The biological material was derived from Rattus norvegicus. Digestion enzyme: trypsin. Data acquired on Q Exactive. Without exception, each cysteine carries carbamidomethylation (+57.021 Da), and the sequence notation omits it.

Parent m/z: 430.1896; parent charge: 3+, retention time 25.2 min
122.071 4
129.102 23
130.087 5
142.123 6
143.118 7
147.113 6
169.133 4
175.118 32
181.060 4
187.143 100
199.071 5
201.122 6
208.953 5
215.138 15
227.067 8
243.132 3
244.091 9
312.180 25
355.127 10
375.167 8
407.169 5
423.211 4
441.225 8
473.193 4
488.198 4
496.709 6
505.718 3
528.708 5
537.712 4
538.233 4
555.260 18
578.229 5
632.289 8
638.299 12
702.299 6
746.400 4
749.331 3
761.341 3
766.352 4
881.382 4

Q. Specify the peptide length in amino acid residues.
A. 10 residues long.

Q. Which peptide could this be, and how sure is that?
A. {"TLEDQM[Oxidation]NEHR": "confident, 99%"}

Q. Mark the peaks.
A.
- 175.12: y(1)
- 312.18: y(2)
- 441.23: y(3)
- 555.26: y(4)
- 702.30: y(5)
- 473.19: y(7) 2+
- 537.71: y(8) 2+
- 215.14: b(2)
- 423.21: y(3)-H2O
- 538.23: y(4)-NH3
- 638.30: y(5)-CH4SO
- 766.35: y(6)-CH4SO
- 407.17: y(6)-NH3 2+
- 881.38: y(7)-CH4SO
- 505.72: y(8)-CH4SO 2+
- 528.71: y(8)-H2O 2+
- 187.14: a(2)
- 243.13: internal LE
- 244.09: internal DQ

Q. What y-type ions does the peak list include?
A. y1, y2, y3, y4, y5, y7 and y8.